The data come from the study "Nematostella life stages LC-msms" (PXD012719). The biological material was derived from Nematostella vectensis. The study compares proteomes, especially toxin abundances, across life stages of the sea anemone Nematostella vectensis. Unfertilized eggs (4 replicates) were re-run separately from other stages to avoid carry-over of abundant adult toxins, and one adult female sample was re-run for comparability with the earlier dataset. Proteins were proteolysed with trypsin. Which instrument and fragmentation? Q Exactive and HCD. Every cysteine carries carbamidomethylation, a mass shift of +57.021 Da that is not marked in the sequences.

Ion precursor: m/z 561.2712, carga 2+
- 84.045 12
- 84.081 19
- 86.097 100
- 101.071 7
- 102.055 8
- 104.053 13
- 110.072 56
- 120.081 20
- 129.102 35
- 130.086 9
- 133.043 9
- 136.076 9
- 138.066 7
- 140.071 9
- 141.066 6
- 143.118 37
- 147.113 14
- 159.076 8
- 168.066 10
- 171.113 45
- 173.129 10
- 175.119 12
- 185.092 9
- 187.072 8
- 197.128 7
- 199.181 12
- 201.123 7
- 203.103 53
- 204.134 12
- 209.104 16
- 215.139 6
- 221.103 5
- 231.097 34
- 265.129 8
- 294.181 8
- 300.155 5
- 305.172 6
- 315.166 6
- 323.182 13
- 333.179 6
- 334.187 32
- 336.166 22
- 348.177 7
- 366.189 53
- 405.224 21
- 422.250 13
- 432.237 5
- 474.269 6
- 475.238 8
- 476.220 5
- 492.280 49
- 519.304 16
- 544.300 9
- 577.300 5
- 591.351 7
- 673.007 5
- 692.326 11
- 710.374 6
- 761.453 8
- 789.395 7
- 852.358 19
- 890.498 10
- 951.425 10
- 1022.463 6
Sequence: VAVCDMLEGK
Est. probability: 99%
Runners-up: none
Formula: C46H80N12O16S2
Error: +1.9 ppm
Explained intensity: 38%
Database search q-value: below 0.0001
Observed mass: 1120.528 Da
Explained peaks:
imm. L/I 86.10
b(2) 171.11
a(2) 143.12
y(1)-H2O 129.10
imm. K-NH3 84.08
y(7) 852.36
y(1) 147.11
imm. M 104.05
imm. E-H2O 84.05
y(2) 204.13
y(6) 692.33
y(8) 951.43
y(1)-NH3 130.09
imm. C(cam) 133.04
imm. E 102.06
y(3)-H2O 315.17
y(9) 1022.46
y(3) 333.18
y(8)²⁺ 476.22
y(5) 577.30
internal LEG 300.16